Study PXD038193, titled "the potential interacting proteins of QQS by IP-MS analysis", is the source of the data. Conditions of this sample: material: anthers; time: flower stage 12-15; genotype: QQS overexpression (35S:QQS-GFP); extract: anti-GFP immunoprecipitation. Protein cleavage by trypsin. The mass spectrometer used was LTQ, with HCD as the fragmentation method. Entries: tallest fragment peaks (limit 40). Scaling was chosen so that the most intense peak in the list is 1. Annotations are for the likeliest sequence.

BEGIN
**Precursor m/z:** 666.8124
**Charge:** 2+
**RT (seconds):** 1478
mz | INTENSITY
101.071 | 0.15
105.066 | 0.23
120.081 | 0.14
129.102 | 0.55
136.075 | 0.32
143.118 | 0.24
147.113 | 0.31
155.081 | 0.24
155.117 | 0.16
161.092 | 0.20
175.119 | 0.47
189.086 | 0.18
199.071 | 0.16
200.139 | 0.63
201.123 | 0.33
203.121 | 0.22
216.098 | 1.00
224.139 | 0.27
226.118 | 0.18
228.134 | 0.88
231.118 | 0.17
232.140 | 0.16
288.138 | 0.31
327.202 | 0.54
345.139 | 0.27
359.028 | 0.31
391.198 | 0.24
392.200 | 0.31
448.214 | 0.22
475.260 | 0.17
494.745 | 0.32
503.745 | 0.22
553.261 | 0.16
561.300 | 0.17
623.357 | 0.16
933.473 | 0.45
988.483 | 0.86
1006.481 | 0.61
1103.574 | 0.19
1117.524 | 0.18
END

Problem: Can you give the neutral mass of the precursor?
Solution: Neutral mass = 2 × (m/z − 1.00728) = 1331.610 Da.

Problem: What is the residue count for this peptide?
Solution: Number of residues: 12.

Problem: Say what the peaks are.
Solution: 175.119 = y1 +R, 232.140 = y2 +G, 448.214 = y4 +SE, 561.300 = y5 +I, 988.483 = y9, 494.745 = y9 2+, 1117.524 = y10 +E, 216.098 = b2 +SQ, 345.139 = b3 +E, 199.071 = b2-NH3, 101.071 = Q immonium

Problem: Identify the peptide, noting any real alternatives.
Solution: SQEPGSWISEGR
Confidence: secure